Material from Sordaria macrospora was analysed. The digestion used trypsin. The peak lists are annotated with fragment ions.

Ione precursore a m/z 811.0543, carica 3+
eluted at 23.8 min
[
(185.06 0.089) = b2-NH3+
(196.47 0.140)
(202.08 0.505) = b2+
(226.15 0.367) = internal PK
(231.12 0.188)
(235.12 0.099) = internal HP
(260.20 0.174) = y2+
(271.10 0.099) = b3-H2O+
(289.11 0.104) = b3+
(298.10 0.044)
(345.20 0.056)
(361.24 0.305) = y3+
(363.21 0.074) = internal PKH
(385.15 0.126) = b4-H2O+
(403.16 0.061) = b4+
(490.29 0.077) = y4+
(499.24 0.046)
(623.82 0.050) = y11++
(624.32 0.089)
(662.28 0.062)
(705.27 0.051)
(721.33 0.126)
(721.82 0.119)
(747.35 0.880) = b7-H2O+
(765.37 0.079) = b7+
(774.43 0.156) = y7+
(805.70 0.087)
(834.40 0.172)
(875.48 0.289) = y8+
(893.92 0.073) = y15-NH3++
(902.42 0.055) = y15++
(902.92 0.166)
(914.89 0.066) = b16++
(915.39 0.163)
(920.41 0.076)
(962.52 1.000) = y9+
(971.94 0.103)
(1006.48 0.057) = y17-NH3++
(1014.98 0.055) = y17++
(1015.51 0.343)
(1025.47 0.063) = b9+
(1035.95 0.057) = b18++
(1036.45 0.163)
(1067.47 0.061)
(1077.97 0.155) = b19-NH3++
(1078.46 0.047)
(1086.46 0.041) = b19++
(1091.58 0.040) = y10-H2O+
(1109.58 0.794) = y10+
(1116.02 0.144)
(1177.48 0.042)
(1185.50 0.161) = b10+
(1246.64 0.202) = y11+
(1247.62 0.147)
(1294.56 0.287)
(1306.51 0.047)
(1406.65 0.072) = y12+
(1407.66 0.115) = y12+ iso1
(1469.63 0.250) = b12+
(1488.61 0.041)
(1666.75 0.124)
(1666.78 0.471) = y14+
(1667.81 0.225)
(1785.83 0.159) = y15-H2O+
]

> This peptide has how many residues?
It contains 21 residues.

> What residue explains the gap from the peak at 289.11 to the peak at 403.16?
A gap of 114.05 fits asparagine (N), residue mass 114.04.

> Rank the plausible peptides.
#1 SNSNPKHPYC[Carbamidomethyl]HFSTGNLETLK, 99%